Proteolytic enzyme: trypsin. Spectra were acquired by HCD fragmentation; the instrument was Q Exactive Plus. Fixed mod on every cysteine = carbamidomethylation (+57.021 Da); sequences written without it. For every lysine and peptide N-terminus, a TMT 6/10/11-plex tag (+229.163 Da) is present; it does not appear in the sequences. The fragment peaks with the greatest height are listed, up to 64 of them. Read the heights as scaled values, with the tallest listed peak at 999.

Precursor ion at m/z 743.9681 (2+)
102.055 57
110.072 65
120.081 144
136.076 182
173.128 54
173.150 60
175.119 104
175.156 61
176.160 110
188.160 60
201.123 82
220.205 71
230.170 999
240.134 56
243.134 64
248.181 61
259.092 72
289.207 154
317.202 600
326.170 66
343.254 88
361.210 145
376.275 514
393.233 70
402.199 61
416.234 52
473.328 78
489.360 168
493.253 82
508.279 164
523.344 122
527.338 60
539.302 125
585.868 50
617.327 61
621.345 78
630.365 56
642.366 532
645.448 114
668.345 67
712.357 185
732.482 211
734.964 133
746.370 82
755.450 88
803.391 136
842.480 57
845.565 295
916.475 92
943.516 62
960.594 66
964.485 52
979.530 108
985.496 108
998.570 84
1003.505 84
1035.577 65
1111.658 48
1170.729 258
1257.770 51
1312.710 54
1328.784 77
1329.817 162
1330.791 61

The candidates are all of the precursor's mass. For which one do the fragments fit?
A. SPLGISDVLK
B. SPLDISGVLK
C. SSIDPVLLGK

Choice B, SPLDISGVLK. How many b and y ions match? 9 for A, 15 for B and 5 for C.

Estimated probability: 0.99
Fragment annotation: 173.128 [internal-IS-CO]; 201.123 [internal-IS]; 230.170 [tag ion]; 289.207 [a1]; 317.202 [b1]; 326.170 [internal-PLD]; 376.275 [y1]; 489.360 [y2]; 527.338 [b3]; 585.868 [y9 2+]; 642.366 [b4]; 645.448 [y4]; 732.482 [y5]; 734.964 [prec-H2O 2+]; 755.450 [b5]; 842.480 [b6]; 845.565 [y6]; 960.594 [y7]; 998.570 [b8]; 1111.658 [b9]; 1170.729 [y9]